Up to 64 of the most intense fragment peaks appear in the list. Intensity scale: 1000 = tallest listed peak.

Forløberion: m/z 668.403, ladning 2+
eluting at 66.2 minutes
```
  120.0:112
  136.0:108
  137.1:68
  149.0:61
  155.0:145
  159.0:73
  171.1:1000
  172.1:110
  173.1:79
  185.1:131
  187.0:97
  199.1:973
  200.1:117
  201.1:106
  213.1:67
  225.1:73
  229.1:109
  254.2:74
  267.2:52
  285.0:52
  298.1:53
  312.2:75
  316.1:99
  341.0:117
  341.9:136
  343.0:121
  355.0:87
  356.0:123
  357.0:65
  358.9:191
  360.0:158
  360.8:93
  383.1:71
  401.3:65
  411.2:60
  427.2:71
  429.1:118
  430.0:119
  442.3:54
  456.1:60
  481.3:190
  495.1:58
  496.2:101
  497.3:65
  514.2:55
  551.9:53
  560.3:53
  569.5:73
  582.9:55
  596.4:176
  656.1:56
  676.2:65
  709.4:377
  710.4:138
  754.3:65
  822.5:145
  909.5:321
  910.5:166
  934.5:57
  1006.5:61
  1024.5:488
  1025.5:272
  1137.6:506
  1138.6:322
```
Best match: VVIDSIIDNIVK(+8) [99%]
Modified residues: a heavy SILAC label on K12
Elemental formula: C54[13C]6H106N12[15N]2O19
Calculated monoisotopic mass: 1334.7901 Da
Backbone bonds with an ion: 9 of 11
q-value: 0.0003
Taxon: Saccharomyces cerevisiae
Precursor neutral mass: 1334.791 Da
Labelled peaks:
m/z 155.0: y1
m/z 254.2: y2
m/z 481.3: y4
m/z 596.4: y5
m/z 709.4: y6
m/z 822.5: y7
m/z 909.5: y8
m/z 1024.5: y9
m/z 1137.6: y10
m/z 569.5: y10++
m/z 199.1: b2
m/z 312.2: b3
m/z 427.2: b4
m/z 514.2: b5
m/z 1006.5: y9-H2O
m/z 560.3: y10-H2O++
m/z 496.2: b5-H2O
m/z 171.1: a2
m/z 710.4: y6 isotope
m/z 910.5: y8 isotope
m/z 1025.5: y9 isotope
m/z 1138.6: y10 isotope

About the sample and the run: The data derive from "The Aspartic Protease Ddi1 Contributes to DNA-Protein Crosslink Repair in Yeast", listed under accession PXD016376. Taxonomy: Saccharomyces cerevisiae. Protease: trypsin. Fragment spectra were generated by HCD and measured on Orbitrap Fusion. Fragment m/z values are accurate only to about 0.5.